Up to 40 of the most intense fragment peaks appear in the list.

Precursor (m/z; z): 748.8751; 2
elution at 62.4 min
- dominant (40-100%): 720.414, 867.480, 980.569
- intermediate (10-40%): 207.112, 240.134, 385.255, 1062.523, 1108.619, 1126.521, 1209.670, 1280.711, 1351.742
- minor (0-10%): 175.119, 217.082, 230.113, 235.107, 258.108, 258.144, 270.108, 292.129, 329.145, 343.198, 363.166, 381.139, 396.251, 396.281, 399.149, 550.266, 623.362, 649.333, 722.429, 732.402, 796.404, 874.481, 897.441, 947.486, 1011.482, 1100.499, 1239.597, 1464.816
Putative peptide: ASVIDNTFVDM[Oxidation]LR, 0.90
Modified residues: oxidation on M11; Formula: C64H105N17O22S; Calculated mass: 1495.7341 Da; Matched intensity: 16%; Cleavages seen: 9 of 12; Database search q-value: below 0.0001
What each peak is: 175.119 -> y1, 240.134 -> b3-18, 258.144 -> b3, 550.266 -> y4, 649.333 -> y5, 732.402 -> y6-64, 796.404 -> y6, 897.441 -> y7, 947.486 -> b9, 1011.482 -> y8, 1062.523 -> b10, 1126.521 -> y9, 1239.597 -> y10
Likely also present: AYQEASEIAATQLFPTHPIR/3 at m/z 748.39, with 235.107 -> b2, 363.166 -> b3, 385.255 -> y3, 623.362 -> y5, 720.414 -> y6, 867.480 -> y7, 980.569 -> y8, 1108.619 -> y9, 1209.670 -> y10, 1280.711 -> y11, 1351.742 -> y12

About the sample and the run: Organism(s): Schistosoma mansoni. The protein sample was treated with trypsin for digestion. The instrument was Q Exactive HF.